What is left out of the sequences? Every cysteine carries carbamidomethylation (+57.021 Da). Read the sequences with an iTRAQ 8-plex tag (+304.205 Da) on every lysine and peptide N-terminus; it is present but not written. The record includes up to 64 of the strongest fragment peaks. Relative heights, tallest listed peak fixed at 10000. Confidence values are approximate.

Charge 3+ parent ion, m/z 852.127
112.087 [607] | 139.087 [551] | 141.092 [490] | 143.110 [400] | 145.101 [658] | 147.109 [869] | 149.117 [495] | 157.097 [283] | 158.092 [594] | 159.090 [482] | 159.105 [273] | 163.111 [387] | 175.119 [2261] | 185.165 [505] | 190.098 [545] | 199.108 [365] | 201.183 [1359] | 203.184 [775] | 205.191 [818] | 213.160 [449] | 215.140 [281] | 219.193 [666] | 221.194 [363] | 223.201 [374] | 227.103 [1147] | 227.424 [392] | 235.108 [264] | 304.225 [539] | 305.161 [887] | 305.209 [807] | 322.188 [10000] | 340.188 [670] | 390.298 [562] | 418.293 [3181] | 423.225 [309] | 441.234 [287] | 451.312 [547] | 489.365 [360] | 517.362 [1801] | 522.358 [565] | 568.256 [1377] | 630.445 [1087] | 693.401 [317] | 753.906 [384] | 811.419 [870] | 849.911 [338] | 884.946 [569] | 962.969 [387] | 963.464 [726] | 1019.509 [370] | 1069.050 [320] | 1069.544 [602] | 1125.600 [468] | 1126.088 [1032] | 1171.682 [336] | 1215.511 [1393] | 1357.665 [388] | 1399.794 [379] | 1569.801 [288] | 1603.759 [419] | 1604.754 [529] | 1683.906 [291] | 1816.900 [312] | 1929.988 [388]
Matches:
- LVLPELTLRPGGASYDMDFR | high, 90%
PTMs: only the fixed ones
Cleavages seen: 8 of 19
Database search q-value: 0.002
Protein: Inter-alpha-trypsin inhibitor heavy chain 4 (ITIH4, A0A452EHT7)
Residues: 670-689
Organism: Capra hircus
Stretches of unproven order: P4-E5, L6-R9, P10-D16, M17-D18
Fragment assignments:
m/z 322.188: y2
m/z 418.293: b1
m/z 175.119: y1
m/z 517.362: b2
m/z 1215.511: y11
m/z 568.256: y4
m/z 227.103: internal-PE
m/z 630.445: b3
m/z 305.161: y2-NH3
m/z 963.464: y17++ isotope
m/z 340.188: internal-LPE
m/z 112.087: immonium R-NH3
m/z 1069.544: y19++ isotope
m/z 158.092: y1-NH3
m/z 390.298: a1
m/z 185.165: internal-VL-CO
m/z 213.160: internal-VL
m/z 962.969: y17++
m/z 1019.509: y18++
m/z 199.108: internal-PE-CO
m/z 489.365: a2
m/z 849.911: y15++
m/z 1069.050: y19++
m/z 441.234: internal-PELT
m/z 215.140: internal-LT

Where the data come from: Source species: Capra hircus. The proteins underwent trypsin digestion. Instrument for these spectra: Q Exactive HF.